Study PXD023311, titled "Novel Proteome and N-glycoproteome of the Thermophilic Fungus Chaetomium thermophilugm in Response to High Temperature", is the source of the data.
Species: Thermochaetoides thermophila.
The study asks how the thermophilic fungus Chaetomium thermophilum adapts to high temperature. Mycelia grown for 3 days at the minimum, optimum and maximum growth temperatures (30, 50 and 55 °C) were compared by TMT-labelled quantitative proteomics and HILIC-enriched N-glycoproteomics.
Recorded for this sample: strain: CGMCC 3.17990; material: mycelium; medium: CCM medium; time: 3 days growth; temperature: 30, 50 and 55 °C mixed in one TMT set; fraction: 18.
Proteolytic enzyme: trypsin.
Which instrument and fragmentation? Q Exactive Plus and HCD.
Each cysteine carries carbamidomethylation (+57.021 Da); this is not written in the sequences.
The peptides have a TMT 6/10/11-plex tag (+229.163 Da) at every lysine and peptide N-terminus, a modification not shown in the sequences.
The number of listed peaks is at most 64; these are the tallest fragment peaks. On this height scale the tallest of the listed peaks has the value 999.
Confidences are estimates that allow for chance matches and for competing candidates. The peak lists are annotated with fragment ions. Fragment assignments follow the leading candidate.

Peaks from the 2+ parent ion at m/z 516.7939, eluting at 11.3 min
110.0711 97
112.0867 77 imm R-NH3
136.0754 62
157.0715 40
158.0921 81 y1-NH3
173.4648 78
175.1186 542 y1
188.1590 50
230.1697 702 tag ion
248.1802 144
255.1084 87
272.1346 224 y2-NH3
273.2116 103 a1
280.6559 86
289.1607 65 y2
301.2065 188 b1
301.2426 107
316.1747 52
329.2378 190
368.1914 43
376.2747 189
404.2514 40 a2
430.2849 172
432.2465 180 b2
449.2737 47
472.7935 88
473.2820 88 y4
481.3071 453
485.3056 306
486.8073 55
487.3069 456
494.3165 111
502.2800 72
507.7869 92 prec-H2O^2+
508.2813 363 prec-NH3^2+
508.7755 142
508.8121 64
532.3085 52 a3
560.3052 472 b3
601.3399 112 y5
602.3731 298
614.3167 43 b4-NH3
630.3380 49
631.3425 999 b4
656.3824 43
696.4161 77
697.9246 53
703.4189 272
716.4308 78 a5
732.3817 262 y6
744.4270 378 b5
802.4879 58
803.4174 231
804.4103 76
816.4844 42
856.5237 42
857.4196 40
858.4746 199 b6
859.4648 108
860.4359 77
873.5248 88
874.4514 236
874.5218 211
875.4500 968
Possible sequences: {"AMQAINR": "high, 99%"}
Theoretical neutral mass: 1031.5749 Da | Error: -1.6 ppm | Protein match: Sulfite reductase [NADPH] subunit beta (CTHT_0039450, G0S4A2) | Taxon: Chaetomium thermophilum | Observed mass: 1031.573 Da | Stretches of unproven order: none